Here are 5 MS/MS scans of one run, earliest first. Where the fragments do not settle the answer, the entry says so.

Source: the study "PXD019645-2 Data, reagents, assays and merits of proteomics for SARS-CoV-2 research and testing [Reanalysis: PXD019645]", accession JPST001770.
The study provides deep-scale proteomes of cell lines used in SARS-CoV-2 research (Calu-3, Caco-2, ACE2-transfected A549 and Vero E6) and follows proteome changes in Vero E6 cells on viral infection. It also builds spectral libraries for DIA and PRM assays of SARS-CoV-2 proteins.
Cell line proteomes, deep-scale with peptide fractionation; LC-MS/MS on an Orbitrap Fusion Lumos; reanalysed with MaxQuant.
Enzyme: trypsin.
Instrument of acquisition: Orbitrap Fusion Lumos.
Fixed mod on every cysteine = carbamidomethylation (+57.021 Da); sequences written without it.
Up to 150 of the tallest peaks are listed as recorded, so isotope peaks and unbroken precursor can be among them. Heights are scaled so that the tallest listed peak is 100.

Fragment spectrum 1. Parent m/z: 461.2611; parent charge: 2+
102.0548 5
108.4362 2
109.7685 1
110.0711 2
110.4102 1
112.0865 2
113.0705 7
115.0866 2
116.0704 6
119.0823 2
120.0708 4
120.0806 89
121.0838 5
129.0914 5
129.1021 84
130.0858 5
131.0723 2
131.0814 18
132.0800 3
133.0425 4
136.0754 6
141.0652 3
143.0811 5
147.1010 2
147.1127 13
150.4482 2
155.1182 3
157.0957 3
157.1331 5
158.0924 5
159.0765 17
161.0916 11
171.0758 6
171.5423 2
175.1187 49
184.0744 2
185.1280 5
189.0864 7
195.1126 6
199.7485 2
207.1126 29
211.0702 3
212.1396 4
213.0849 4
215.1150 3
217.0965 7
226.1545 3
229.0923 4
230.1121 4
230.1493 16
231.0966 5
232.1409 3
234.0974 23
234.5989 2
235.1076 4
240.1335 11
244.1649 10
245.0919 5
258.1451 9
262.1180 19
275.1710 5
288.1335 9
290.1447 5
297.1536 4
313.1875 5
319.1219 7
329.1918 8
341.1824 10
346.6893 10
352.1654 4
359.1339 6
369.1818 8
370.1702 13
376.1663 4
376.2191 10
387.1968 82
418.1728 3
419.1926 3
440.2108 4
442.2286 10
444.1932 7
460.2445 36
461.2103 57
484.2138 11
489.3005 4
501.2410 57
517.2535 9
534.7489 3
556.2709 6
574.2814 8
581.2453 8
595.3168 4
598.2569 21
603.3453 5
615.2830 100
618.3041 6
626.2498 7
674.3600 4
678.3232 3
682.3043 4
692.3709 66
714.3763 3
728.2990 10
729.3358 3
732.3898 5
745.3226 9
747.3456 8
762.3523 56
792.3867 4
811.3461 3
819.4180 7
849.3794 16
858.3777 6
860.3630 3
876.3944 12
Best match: unidentified
Neutral mass: 920.508 Da

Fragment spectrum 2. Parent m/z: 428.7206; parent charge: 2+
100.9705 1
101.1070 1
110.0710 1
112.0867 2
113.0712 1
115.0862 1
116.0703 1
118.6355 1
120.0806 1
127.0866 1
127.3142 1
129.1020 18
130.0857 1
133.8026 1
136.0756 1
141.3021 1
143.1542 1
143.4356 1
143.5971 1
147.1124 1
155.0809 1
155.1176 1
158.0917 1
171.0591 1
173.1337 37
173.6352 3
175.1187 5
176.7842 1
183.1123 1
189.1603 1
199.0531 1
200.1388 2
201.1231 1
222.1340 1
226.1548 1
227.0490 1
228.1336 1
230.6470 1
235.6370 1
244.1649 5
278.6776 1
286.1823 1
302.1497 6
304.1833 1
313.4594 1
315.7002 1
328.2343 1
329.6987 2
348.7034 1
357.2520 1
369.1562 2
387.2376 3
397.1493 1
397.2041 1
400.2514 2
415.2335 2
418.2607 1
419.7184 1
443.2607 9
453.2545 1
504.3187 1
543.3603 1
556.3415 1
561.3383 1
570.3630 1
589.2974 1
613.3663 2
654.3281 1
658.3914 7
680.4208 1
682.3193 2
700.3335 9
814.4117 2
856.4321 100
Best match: unknown
Neutral mass: 855.427 Da

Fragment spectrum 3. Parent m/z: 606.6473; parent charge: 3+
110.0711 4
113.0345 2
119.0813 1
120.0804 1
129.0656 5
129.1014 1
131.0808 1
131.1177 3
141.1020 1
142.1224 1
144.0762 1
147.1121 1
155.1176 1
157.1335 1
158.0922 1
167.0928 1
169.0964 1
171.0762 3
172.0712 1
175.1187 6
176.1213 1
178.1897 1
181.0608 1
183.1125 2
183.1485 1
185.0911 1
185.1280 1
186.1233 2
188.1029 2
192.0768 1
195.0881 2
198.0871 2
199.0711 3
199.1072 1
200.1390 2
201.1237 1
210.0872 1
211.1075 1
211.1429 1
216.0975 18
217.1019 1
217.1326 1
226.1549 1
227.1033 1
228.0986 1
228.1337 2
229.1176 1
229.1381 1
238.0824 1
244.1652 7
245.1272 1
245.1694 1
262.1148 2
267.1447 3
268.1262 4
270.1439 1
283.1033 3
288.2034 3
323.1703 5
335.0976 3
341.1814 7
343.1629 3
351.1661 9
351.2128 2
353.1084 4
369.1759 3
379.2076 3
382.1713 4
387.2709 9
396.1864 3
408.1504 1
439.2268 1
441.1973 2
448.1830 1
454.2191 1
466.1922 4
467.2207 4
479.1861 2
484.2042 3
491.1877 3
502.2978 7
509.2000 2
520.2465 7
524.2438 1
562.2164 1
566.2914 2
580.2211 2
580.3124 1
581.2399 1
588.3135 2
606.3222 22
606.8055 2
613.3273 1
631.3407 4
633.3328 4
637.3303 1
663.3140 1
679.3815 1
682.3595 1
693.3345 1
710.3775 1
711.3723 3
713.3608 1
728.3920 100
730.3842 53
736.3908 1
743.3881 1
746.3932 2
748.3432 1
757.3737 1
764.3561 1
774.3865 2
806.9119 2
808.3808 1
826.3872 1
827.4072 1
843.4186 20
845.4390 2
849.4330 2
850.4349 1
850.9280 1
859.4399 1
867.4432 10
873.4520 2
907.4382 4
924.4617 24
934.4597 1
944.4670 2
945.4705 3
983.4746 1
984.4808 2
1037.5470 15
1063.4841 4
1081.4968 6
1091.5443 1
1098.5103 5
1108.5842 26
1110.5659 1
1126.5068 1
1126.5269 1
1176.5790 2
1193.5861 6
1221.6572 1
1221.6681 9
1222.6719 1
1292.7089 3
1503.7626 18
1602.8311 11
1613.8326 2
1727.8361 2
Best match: unidentified
Neutral mass: 1816.920 Da

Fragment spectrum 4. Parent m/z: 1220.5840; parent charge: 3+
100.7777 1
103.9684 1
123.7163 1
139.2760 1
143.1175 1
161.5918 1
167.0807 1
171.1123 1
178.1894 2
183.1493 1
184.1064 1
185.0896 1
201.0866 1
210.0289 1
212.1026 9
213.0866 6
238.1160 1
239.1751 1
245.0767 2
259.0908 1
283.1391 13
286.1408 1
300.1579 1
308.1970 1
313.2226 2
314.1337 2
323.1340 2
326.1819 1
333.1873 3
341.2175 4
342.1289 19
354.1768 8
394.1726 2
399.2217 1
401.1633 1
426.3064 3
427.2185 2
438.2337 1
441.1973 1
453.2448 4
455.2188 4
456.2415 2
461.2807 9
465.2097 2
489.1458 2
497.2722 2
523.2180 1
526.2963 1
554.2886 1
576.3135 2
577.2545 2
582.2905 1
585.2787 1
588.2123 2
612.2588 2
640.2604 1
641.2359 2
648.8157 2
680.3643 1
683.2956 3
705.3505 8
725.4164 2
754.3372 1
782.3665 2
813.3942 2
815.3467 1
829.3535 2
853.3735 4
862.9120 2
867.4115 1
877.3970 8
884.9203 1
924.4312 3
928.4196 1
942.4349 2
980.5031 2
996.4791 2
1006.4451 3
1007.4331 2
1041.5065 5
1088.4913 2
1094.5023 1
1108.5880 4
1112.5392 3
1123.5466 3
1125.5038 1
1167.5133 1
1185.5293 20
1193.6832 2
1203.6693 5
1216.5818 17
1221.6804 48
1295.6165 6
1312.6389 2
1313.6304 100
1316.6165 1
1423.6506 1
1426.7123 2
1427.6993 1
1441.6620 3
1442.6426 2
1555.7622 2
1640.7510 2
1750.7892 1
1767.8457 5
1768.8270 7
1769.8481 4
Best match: not identified
Neutral mass: 3658.730 Da

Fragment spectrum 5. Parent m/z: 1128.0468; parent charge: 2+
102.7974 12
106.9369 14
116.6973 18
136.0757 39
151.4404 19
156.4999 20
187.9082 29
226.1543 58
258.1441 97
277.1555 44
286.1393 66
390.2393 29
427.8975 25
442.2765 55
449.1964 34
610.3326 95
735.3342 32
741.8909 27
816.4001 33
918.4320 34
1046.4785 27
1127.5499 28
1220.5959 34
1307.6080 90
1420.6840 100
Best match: no reliable match
Neutral mass: 2254.079 Da